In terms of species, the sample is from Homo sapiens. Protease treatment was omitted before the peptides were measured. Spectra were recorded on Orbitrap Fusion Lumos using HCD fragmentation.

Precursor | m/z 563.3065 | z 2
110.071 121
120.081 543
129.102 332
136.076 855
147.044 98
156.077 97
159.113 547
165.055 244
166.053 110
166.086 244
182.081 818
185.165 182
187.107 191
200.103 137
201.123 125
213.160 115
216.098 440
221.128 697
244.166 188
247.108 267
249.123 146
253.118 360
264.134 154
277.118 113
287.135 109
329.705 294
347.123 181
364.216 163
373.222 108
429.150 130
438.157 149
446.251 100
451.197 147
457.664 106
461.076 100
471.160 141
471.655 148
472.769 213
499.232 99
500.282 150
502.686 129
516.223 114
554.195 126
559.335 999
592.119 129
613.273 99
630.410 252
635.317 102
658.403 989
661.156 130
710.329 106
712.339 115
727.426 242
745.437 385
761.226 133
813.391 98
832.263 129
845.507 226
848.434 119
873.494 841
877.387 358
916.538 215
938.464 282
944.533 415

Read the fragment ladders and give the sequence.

The precursor ion at m/z 563.3065 carries charge 2+, so its neutral mass is 1124.598 Da.

b ladder, read from the N-terminal end, beginning with a proton (1.007):
b ion 446.251: +445.244 = a gap, not read here
b ion 559.335: +113.084 = L/I
b ion 658.403: +99.068 = V
b ion 745.437: +87.034 = S
b ion 873.494: +128.057 = Q
b ion 944.533: +71.039 = A
The last b ion falls 163.06 short of MH+ minus water, which corresponds to Y

Result: [445.244]LVSQAY, incomplete where a mass is shown. Mass does not tell L from I, so L stands for either.

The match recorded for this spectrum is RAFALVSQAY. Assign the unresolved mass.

445.244: RAFA, 445.244 by calculation
Total: 1124.598 Da calculated, 1124.598 Da from the precursor.

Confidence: firm
Peak labels: 120.08 = Imm-F, 136.08 = Imm-Y, 159.11 = VS-CO internal, 182.08 = y1, 185.17 = LV-CO internal, 187.11 = VS internal, 200.10 = QA internal, 213.16 = LV internal, 216.10 = SQ internal, 253.12 = y2, 287.14 = SQA internal, 329.71 = b6^2, 364.22 = b7-H2O^2, 373.22 = b7^2, 446.25 = b4, 472.77 = b9^2, 559.34 = b5, 630.41 = a6, 658.40 = b6, 727.43 = b7-H2O, 745.44 = b7, 873.49 = b8, 916.54 = a9, 944.53 = b9